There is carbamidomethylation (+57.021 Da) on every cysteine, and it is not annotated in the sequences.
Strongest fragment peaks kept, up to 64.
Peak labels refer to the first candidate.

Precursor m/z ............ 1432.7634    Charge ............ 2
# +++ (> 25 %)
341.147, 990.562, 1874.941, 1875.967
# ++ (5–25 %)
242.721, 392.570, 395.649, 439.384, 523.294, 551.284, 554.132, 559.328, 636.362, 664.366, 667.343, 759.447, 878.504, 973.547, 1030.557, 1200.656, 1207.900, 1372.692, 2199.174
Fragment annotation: 559.328: y5, 759.447: y7 +VT, 973.547: y9 +VD, 1030.557: y10 +G, 1200.656: y12 +GI, 1372.692: y14 +GD, 1874.941: y18, 667.343: b6, 990.562: b9 +PII, 341.147: int(PEN), 551.284: int(PENPI), 664.366: int(PENPII)
Possible identities:
  LNVPENPIIPYIEGDGIGVDVTPAMLK [90%]
Modified residues: none | Formula: C130H210N30O40S | Backbone bonds with an ion: 8 of 26 | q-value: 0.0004 | Source protein: Isocitrate dehydrogenase [NADP] (icd, P08200) | Residues: 21-47 | Order taken from the database: L1-N6, P7-I9, P10-E13, G14-D15, G16-I17, V19-D20, V21-T22, P23-K27

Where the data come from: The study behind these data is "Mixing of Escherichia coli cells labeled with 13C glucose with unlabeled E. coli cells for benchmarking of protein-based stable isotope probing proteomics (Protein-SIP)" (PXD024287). Sample source (organism): Escherichia coli. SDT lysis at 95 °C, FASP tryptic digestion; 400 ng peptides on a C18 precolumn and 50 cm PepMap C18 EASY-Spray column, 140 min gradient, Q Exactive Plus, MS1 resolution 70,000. The proteins underwent trypsin digestion. Recorded with HCD fragmentation (instrument: Q Exactive Plus).